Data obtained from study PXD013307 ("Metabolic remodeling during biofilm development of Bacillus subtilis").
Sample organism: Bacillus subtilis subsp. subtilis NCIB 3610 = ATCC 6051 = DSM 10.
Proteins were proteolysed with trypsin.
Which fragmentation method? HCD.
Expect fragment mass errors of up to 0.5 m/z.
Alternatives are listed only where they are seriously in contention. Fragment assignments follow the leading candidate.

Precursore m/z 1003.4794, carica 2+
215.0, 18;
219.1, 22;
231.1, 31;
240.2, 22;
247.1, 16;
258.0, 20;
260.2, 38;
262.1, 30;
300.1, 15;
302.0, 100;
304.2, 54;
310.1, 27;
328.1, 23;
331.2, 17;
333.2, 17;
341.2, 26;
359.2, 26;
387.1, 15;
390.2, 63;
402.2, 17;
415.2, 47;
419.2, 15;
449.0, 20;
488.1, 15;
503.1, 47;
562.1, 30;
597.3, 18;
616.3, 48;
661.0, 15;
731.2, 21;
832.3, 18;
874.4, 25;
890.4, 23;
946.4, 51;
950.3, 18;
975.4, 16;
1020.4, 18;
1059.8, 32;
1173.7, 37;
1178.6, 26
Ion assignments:
y2 +SR	262.1
y3 +A	333.2
y4 +G	390.2
y5 +L	503.1
y6 +I	616.3
y7 +D	731.2
y8 +T	832.3
y9 +N	946.4
y10 +L	1059.8
y11 +N	1173.7
b2 +DD	231.1
b3 +A	302.0
b4 +I	415.2
b5 +M(ox)	562.1
b6 +V	661.0
a4	387.1
Proposed sequence: DDAIM(ox)VGDNLNTDILGASR
Certainty: very strong
Close rivals: n/a
Monoisotopic mass: 2004.9422 Da | Intensity explained: 53% | Backbone bonds with an ion: 15 of 18 | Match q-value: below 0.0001 | Protein: Phosphoserine phosphatase (serB, P94512) | Residues: 205-223 | Organism: Bacillus subtilis | Precursor neutral mass: 2004.944 Da